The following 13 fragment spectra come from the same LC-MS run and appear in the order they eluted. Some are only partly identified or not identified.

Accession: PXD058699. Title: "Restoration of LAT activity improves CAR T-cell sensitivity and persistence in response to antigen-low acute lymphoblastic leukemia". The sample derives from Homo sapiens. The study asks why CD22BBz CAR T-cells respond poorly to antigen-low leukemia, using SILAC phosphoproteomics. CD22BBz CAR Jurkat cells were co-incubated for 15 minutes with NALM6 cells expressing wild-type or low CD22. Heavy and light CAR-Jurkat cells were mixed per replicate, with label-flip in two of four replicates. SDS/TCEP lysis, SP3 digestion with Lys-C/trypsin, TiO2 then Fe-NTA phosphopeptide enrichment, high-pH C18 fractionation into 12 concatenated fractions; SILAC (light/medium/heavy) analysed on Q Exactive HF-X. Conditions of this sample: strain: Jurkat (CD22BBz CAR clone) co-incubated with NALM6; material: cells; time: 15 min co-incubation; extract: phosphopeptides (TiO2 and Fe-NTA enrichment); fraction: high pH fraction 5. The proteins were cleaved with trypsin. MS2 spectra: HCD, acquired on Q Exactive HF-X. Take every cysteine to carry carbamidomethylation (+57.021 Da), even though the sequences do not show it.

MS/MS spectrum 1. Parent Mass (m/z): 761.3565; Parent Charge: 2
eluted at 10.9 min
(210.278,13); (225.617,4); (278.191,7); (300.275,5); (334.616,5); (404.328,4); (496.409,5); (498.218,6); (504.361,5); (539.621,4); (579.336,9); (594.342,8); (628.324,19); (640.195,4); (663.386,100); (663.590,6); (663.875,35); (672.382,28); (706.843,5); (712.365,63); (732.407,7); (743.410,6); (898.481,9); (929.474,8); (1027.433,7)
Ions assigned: no ion series assigned
Top hit: no peptide assigned
Measured neutral mass: 1520.698 Da

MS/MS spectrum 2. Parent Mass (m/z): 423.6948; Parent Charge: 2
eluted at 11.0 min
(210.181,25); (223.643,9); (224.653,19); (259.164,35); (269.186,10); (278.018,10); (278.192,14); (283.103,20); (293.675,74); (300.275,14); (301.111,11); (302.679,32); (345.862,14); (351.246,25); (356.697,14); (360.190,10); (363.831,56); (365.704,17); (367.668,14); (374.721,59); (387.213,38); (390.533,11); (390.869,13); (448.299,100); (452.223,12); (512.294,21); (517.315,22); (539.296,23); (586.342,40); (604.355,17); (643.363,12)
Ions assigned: no ion series assigned
Top hit: unassigned
Measured neutral mass: 845.375 Da

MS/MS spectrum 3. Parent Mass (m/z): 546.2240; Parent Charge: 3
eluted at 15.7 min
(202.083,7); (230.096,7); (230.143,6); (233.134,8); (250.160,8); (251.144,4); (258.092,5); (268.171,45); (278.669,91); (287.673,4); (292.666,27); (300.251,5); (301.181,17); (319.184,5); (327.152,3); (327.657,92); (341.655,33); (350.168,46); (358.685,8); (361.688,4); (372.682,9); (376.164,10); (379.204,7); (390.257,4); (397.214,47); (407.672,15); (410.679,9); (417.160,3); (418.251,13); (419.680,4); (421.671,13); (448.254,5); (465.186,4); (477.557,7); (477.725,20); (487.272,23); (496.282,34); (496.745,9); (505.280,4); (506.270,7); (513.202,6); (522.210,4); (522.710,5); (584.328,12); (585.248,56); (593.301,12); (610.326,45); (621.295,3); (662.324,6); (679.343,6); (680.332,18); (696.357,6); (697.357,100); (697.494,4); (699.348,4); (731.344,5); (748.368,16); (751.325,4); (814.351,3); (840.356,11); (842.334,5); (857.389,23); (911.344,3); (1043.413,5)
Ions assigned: 202.083 is internal SN; 230.096 is internal PC-CO; 233.134 is b2-NH3; 250.160 is b2; 251.144 is y2-NH3; 258.092 is internal PC; 268.171 is y2; 319.184 is b3-H3PO4; 341.655 is b6-H3PO4^2; 379.204 is y3-H2O; 397.214 is y3; 417.160 is b3; 418.251 is b4-H3PO4; 421.671 is b7-H3PO4^2; 465.186 is b8-H3PO4^2; 477.725 is y8^2; 496.282 is y4; 522.210 is b9-H3PO4^2; 522.710 is b9-H3PO4^2+i; 585.248 is b5-H3PO4; 593.301 is y5-NH3; 610.326 is y5; 679.343 is y6-H2O; 680.332 is y6-NH3; 697.357 is y6; 840.356 is y7-NH3; 842.334 is b7-H3PO4; 857.389 is y7; 1043.413 is b9-H3PO4
Top hit: SR[Label:13C(6)]S[Phospho]VS[Phospho]PCSNVESR[Label:13C(6)]
Conf.: probable
Cleavages seen: 9 of 12
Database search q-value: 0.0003
Taxon: Homo sapiens
Measured neutral mass: 1635.650 Da

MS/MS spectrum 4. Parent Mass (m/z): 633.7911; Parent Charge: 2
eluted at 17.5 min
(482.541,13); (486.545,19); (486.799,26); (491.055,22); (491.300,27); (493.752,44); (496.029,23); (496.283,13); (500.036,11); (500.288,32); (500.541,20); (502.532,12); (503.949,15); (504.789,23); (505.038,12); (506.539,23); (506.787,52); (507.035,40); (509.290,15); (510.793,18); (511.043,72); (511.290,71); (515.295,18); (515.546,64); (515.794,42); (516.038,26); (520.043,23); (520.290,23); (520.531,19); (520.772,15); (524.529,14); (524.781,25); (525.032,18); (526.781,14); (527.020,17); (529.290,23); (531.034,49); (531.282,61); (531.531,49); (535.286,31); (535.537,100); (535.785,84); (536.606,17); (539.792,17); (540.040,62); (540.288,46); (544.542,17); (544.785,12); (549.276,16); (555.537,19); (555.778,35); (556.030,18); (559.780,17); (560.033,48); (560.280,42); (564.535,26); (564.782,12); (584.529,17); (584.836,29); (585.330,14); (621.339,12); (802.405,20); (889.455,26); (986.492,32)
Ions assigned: 493.752 is y10^2; 509.290 is y5-H2O; 802.405 is y8; 889.455 is y9; 986.492 is y10
Top hit: S[Phospho]LPSTSSTSSTK[Label:2H(4)]
Conf.: uncertain
Measured neutral mass: 1265.568 Da

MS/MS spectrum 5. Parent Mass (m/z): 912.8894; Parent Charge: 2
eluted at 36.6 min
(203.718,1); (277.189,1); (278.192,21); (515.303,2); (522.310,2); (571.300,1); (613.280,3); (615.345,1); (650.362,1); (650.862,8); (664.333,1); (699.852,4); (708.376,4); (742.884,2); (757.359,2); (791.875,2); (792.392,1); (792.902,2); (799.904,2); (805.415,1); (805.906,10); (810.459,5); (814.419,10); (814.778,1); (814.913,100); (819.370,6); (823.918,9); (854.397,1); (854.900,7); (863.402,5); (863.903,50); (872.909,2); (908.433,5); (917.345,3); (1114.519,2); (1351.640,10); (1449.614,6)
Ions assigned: 278.192 is y2; 515.303 is y5-H3PO4; 522.310 is y10-H3PO4^2; 571.300 is y10^2; 613.280 is y5; 615.345 is y12-H3PO4^2; 650.862 is y13-H3PO4^2; 664.333 is y12^2; 699.852 is y13^2; 708.376 is y14-H3PO4^2; 757.359 is y14^2; 791.875 is y15-H3PO4^2; 810.459 is y8-H3PO4; 819.370 is b9-H3PO4; 863.903 is p-H3PO4^2; 908.433 is y8; 917.345 is b9; 1114.519 is b12-H3PO4; 1449.614 is b15-H3PO4
Top hit: SGS[Phospho]DAGEAR[Label:13C(6)]PPTPAS[Phospho]PR[Label:13C(6)]
Conf.: probable
Competing matches: S[Phospho]GSDAGEAR[Label:13C(6)]PPTPAS[Phospho]PR[Label:13C(6)] (outside chance)
The fragments leave the site open.
Cleavages seen: 7 of 16
Taxon: Homo sapiens
Measured neutral mass: 1823.764 Da

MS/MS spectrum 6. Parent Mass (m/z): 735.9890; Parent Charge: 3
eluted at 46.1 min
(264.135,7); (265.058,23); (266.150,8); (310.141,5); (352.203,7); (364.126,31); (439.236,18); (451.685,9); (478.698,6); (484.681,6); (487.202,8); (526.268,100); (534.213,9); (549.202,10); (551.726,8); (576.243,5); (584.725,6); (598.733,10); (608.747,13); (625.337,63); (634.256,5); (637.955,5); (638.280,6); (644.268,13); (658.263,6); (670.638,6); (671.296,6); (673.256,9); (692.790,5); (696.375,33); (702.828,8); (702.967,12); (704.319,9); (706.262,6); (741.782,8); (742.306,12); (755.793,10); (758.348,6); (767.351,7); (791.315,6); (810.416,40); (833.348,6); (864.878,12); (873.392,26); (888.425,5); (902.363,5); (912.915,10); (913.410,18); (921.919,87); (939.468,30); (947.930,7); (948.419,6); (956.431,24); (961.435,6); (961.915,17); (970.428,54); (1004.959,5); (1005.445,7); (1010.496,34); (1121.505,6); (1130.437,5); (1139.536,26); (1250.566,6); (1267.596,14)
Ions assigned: 265.058 is internal PS[Phospho]; 266.150 is b3-H3PO4; 310.141 is internal PPD; 352.203 is y3; 364.126 is b3; 439.236 is y4; 526.268 is y5; 534.213 is b9^2; 576.243 is internal PPDEH; 598.733 is b10^2; 625.337 is y6; 634.256 is b11^2; 673.256 is b6; 696.375 is y7; 702.828 is y13^2; 702.967 is y19^3; 704.319 is b7-H3PO4; 755.793 is b13^2; 758.348 is y14-H2O^2; 767.351 is y14^2; 791.315 is b14^2; 810.416 is y8; 864.878 is y16-NH3^2; 873.392 is y16^2; 912.915 is y17-H2O^2; 913.410 is y17-NH3^2; 921.919 is y17^2; 939.468 is y9; 956.431 is y18-H3PO4^2; 1004.959 is y19-H3PO4^2; 1010.496 is y10; 1139.536 is y11; 1250.566 is y12-NH3; 1267.596 is y12
Top hit: VPS[Phospho]PPDEHQEAENAVSSGNR[Label:13C(6)]
Conf.: secure
Cleavages seen: 15 of 19
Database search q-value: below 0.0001
Taxon: Homo sapiens
Measured neutral mass: 2204.945 Da

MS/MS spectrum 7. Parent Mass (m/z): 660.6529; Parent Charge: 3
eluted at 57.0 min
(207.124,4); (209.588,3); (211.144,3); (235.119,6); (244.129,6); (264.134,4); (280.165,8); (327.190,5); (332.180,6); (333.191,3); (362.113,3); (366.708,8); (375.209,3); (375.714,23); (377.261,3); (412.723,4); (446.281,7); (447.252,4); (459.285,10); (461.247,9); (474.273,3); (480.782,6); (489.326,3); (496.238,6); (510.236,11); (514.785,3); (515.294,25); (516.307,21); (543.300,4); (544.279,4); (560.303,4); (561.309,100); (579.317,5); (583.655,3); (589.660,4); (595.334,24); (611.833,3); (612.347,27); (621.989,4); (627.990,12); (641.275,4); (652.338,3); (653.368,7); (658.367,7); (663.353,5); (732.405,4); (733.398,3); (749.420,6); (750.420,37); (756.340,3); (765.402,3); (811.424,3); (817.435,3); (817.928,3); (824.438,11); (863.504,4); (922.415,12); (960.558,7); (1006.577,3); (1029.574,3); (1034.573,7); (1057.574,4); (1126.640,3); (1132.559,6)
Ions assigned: 207.124 is internal PH-CO; 211.144 is internal PL; 235.119 is internal PH; 327.190 is y6^2; 362.113 is internal PPS[Phospho]; 375.714 is y7^2; 377.261 is b3; 446.281 is b4-H3PO4; 459.285 is y4; 480.782 is y9^2; 510.236 is b9-H3PO4^2; 515.294 is y10-H3PO4^2; 516.307 is y5; 561.309 is b5-H3PO4; 612.347 is y12-H3PO4^2; 627.990 is p-H3PO4^3; 641.275 is b5-H2O; 653.368 is y6; 658.367 is b6-H3PO4; 733.398 is y7-NH3; 750.420 is y7; 756.340 is b6; 863.504 is y8; 922.415 is b8-H3PO4; 960.558 is y9; 1029.574 is y10-H3PO4; 1126.640 is y11-H3PO4; 1132.559 is b10-H3PO4
Top hit: R[Label:13C(6)]TLS[Phospho]DPPS[Phospho]PLPHGPPNK[Label:2H(4)]
Conf.: probable
Cleavages seen: 8 of 16
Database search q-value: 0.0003
Taxon: Homo sapiens
Measured neutral mass: 1978.937 Da

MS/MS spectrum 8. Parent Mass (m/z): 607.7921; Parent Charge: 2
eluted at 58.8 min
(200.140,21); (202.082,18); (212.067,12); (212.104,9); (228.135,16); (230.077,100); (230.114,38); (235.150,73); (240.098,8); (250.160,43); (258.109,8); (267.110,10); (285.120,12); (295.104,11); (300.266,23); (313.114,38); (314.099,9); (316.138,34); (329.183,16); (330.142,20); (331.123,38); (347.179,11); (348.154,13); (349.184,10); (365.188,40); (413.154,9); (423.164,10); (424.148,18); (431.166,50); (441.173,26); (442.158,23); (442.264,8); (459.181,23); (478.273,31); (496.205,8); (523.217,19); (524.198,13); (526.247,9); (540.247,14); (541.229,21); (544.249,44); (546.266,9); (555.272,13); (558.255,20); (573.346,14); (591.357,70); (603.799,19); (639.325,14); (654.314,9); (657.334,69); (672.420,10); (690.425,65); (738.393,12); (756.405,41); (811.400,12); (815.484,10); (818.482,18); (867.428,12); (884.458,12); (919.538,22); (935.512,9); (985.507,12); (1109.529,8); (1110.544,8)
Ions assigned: no ion series assigned
Top hit: unknown
Measured neutral mass: 1213.570 Da

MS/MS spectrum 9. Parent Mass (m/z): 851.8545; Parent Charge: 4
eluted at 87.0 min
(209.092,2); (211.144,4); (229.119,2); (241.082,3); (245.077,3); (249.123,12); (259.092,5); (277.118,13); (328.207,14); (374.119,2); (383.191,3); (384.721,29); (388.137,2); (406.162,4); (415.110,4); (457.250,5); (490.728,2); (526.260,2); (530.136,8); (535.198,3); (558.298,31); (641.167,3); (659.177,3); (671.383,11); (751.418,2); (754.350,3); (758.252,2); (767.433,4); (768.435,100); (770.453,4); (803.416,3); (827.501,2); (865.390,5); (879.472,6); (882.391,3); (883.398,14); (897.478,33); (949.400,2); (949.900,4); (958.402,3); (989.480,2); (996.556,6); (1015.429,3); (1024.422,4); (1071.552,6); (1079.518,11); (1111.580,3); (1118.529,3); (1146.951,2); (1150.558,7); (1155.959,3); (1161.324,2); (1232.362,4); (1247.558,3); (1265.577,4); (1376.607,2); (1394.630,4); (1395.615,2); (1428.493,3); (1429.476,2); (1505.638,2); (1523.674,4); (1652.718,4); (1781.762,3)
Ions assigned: 211.144 is internal PI; 229.119 is internal VE; 241.082 is internal EE-H2O; 245.077 is internal DE; 249.123 is a2; 259.092 is internal EE; 277.118 is b2; 328.207 is y2; 374.119 is internal DEE; 383.191 is internal PVAD; 384.721 is y6^2; 388.137 is internal EEE; 406.162 is b3; 457.250 is y3; 490.728 is b8^2; 535.198 is b4; 558.298 is y4; 671.383 is y5; 754.350 is b6; 768.435 is y6; 865.390 is b7-H2O; 879.472 is y7-H2O; 883.398 is b7; 897.478 is y7; 996.556 is y8; 1079.518 is b9; 1111.580 is y9; 1150.558 is b10; 1265.577 is b11; 1376.607 is b12-H2O; 1394.630 is b12; 1523.674 is b13; 1652.718 is b14; 1781.762 is b15
Top hit: FEEESK[Label:2H(4)]EPVADEEEEDS[Phospho]DDDVEPITEFR[Label:13C(6)]
Conf.: secure
Cleavages seen: 21 of 27
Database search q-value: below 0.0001
Taxon: Homo sapiens
Measured neutral mass: 3403.389 Da

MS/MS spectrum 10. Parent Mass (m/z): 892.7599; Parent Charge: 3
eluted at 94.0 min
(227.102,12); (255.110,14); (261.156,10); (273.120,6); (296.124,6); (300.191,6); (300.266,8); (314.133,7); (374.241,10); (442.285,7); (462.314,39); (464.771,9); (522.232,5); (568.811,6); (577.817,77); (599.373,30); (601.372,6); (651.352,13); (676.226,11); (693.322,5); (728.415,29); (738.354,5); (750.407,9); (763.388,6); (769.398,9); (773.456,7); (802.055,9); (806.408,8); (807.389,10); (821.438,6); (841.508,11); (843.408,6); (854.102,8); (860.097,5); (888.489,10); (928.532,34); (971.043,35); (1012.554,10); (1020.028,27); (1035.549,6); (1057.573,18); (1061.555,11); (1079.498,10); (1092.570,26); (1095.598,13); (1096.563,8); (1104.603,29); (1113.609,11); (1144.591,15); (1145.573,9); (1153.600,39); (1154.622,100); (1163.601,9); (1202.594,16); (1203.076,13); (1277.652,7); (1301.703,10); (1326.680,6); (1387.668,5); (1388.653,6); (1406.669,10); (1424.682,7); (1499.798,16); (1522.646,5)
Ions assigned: 227.102 is internal PE; 255.110 is b3-H2O; 273.120 is b3; 296.124 is internal PES-H2O; 300.191 is y5^2; 314.133 is internal PES; 462.314 is y4; 464.771 is y8^2; 568.811 is y10-H2O^2; 577.817 is y10^2; 599.373 is y5; 651.352 is y11^2; 693.322 is internal PESIEH; 728.415 is y6; 750.407 is y13^2; 802.055 is y20^3; 841.508 is y7; 860.097 is p-H3PO4^3; 928.532 is y8; 971.043 is y17-H3PO4^2; 1020.028 is y17^2; 1057.573 is y9; 1061.555 is y18-H3PO4^2; 1079.498 is b10-H3PO4; 1153.600 is y20-H3PO4^2; 1154.622 is y10; 1301.703 is y11; 1424.682 is b13-H3PO4; 1499.798 is y13; 1522.646 is b13
Top hit: GSQPST[Phospho]PR[Label:13C(6)]LS[Phospho]PTFPESIEHPLAR[Label:13C(6)]
Conf.: secure
Cleavages seen: 11 of 22
Taxon: Homo sapiens
Measured neutral mass: 2675.258 Da

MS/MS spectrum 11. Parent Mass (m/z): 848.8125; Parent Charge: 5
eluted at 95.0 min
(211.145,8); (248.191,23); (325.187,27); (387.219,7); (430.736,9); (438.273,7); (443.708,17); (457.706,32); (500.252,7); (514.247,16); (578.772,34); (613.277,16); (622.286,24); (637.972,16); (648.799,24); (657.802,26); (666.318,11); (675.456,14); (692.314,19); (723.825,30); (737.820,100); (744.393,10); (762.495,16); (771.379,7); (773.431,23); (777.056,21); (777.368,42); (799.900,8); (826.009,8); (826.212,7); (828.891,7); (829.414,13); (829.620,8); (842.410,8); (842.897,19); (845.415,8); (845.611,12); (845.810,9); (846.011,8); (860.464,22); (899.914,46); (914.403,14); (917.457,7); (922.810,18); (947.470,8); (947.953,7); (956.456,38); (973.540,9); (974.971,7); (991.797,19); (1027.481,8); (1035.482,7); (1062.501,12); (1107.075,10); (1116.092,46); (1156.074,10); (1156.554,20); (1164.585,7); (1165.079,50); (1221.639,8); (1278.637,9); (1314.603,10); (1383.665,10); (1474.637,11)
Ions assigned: 211.145 is internal PL; 248.191 is y2; 325.187 is y8^3; 387.219 is y6^2; 430.736 is y7^2; 438.273 is internal PLNL; 457.706 is b8^2; 514.247 is b9^2; 578.772 is b10^2; 613.277 is b11-H2O^2; 622.286 is b11^2; 637.972 is b17^3; 648.799 is b12-H2O^2; 657.802 is b12^2; 675.456 is y6-H3PO4; 737.820 is b13^2; 762.495 is y7-H3PO4; 773.431 is y6; 777.056 is y20^3; 842.897 is b15^2; 845.415 is p-NH3^5; 845.611 is p-NH3^5+i; 845.810 is p-NH3^5+2i; 846.011 is p-NH3^5+3i; 860.464 is y7; 899.914 is b16^2; 914.403 is b8; 922.810 is y24^3; 947.953 is b17-NH3^2; 956.456 is b17^2; 973.540 is y8; 991.797 is b27^3; 1027.481 is b9; 1035.482 is b28^3; 1116.092 is y20-H3PO4^2; 1156.074 is y20-H2O^2; 1156.554 is b10; 1165.079 is y20^2; 1278.637 is y22^2; 1314.603 is b12; 1474.637 is b13
Top hit: DR[Label:13C(6)]EGPTDHLESACPLNLPLQNNHTAADMYLSPVR[Label:13C(6)]S[Phospho]PK[Label:2H(4)]
Conf.: probable
Cleavages seen: 15 of 36
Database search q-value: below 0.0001
Taxon: Homo sapiens
Measured neutral mass: 4239.026 Da

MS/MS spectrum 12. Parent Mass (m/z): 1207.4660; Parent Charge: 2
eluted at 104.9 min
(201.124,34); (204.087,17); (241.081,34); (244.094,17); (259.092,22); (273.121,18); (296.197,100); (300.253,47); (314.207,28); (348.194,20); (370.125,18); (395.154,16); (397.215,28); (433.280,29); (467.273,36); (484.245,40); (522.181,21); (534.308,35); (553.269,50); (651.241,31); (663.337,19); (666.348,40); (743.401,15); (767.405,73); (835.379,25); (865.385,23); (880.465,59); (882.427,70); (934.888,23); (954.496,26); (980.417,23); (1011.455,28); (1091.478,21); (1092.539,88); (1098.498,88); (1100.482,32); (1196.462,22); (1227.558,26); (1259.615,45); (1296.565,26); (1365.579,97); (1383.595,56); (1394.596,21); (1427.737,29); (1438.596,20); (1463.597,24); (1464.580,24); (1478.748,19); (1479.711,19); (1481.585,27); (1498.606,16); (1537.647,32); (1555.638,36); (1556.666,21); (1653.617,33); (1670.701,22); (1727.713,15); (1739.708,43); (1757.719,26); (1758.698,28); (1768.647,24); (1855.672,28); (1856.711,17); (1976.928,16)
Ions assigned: 201.124 is b2; 296.197 is b3-H2O; 314.207 is b3; 348.194 is internal SLF; 397.215 is y3; 484.245 is y4; 553.269 is y5-H3PO4; 651.241 is y5; 663.337 is b6; 666.348 is y6-H3PO4; 767.405 is y7-H3PO4; 835.379 is b8; 865.385 is y7; 882.427 is y8-H3PO4; 980.417 is y8; 1011.455 is y9-H3PO4; 1098.498 is y10-H3PO4; 1196.462 is y10; 1227.558 is y11-H3PO4; 1481.585 is y13-H3PO4; 1653.617 is y15-H3PO4; 1768.647 is y16-H3PO4; 1855.672 is y17-H3PO4
Top hit: LSLFSDGDS[Phospho]SESEDTLS[Phospho]SSER[Label:13C(6)]
Conf.: uncertain
Competing matches: LSLFSDGDSS[Phospho]ESEDTLS[Phospho]SSER[Label:13C(6)] (uncertain); LSLFSDGDS[Phospho]SESEDTLSS[Phospho]SER[Label:13C(6)] (outside chance)
The fragments leave the site open.
Taxon: Homo sapiens
Measured neutral mass: 2412.917 Da

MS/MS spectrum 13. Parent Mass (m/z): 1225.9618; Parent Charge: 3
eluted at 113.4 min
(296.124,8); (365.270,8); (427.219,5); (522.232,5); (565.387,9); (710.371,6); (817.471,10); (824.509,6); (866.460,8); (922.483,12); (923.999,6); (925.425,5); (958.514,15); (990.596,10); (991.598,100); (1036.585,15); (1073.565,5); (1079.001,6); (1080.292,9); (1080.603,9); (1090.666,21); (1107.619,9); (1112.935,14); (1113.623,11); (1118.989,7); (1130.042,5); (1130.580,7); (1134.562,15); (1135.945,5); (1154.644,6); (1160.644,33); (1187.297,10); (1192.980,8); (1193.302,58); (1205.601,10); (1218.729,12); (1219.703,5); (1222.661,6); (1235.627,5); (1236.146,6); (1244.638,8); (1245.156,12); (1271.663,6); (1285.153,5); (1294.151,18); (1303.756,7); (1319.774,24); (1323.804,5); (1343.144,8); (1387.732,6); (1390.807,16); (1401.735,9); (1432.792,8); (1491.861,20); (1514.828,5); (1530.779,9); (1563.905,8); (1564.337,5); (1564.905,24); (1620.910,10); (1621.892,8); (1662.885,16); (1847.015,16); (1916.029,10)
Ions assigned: 365.270 is y3; 427.219 is internal PSLE; 565.387 is y5; 824.509 is b8-H3PO4; 866.460 is b16-H3PO4^2; 922.483 is b8; 923.999 is y17^2; 958.514 is y18-H3PO4^2; 991.598 is y9; 1036.585 is b10-H3PO4; 1073.565 is y19^2; 1090.666 is y10; 1107.619 is b11-H3PO4; 1112.935 is y30^3; 1134.562 is b10; 1193.302 is p-H3PO4^3; 1205.601 is b11; 1218.729 is y11; 1222.661 is y23-H3PO4^2; 1236.146 is y22^2; 1244.638 is b23-H3PO4^2; 1271.663 is y23^2; 1294.151 is b24-H3PO4^2; 1303.756 is b13-H3PO4; 1319.774 is y12; 1343.144 is b24^2; 1390.807 is y13; 1401.735 is b13; 1432.792 is b14-H3PO4; 1491.861 is y14; 1514.828 is y28-H3PO4^2; 1530.779 is b14; 1564.905 is b15-H3PO4; 1620.910 is y15; 1662.885 is b15; 1847.015 is y17; 1916.029 is y18-H3PO4
Top hit: TAS[Phospho]PLPLR[Label:13C(6)]PDAPVEK[Label:2H(4)]S[Phospho]PEETATQVPSLESLTLK[Label:2H(4)]
Conf.: favoured
Competing matches: T[Phospho]ASPLPLR[Label:13C(6)]PDAPVEK[Label:2H(4)]S[Phospho]PEETATQVPSLESLTLK[Label:2H(4)] (outside chance)
The fragments leave the site open.
Taxon: Homo sapiens
Measured neutral mass: 3674.864 Da